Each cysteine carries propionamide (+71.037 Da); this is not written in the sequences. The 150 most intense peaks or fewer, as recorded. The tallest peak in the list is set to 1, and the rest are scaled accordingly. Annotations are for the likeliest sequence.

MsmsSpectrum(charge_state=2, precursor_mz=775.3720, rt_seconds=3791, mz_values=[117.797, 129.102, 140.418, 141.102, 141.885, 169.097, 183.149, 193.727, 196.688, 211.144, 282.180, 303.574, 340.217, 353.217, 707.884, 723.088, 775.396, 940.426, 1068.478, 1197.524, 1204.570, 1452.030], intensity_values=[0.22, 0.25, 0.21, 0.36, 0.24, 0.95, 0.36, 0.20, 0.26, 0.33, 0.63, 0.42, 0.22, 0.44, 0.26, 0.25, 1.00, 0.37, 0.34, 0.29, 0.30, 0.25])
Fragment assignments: y7 = 940.426; y8 = 1068.478; y9 = 1197.524; b2 = 169.097; b3 = 282.180; b4 = 353.217; y1-18 = 129.102; y10-64 = 1204.570; a2 = 141.102; PL-28 internal = 183.149; PL internal = 211.144
Matches: {"APLAEQWDLM[Oxidation]TMK": "tentative, 50%", "APLAEQWDLMTM[Oxidation]K": "speculative, 35%"}
Protein's organism: Bos taurus | Measured neutral mass: 1548.729 Da

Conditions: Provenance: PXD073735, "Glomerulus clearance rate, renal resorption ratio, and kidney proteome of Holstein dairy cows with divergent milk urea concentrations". organism=Bos taurus. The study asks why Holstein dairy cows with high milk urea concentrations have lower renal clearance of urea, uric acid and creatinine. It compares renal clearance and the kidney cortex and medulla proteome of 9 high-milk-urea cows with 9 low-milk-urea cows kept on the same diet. The sample: strain: German Holstein; material: kidney cortex and medulla; medium: total mixed ration, 15% crude protein. Proteins were cut into peptides with trypsin. The measurements were made on Q Exactive HF.